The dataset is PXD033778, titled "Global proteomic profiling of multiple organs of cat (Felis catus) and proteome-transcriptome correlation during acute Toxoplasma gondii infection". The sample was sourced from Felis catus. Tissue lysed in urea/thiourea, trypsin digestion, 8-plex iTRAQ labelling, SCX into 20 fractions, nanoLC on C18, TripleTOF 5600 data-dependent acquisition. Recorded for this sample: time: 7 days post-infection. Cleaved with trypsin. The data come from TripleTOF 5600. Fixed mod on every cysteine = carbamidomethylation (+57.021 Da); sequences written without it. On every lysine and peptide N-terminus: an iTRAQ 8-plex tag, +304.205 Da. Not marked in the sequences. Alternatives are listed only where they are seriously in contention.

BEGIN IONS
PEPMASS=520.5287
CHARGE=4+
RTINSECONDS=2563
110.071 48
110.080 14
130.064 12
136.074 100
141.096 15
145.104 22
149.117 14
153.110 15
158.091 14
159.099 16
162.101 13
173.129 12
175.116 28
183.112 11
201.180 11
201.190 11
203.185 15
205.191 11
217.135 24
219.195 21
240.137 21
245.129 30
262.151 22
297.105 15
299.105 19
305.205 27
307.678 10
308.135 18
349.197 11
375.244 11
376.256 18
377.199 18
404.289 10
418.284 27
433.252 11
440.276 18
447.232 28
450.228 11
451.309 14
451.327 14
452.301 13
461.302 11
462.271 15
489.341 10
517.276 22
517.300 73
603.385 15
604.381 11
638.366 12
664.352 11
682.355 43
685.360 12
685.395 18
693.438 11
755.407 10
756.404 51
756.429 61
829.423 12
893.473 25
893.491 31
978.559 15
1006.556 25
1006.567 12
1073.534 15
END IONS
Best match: PDPAAHLPFFYGSISR - 99%
Calculated monoisotopic mass: 2078.0892 Da; Mass error: -1.7 ppm; Species: Felis catus; Precursor neutral mass: 2078.086 Da; Order not shown by the fragments: P1-D2, P3-A4, P8-F9, Y11-G12, S13-I14
Fragment ions:
110.071: imm H
136.074: imm Y
158.091: y1-NH3
175.116: y1
240.137: internal-PAA
245.129: y2-NH3
262.151: y2
462.271: y4
517.300: b2
664.352: y6-H2O
682.355: y6
685.395: b4
756.429: b5
829.423: y7
893.473: b6
1006.567: b7
1073.534: y9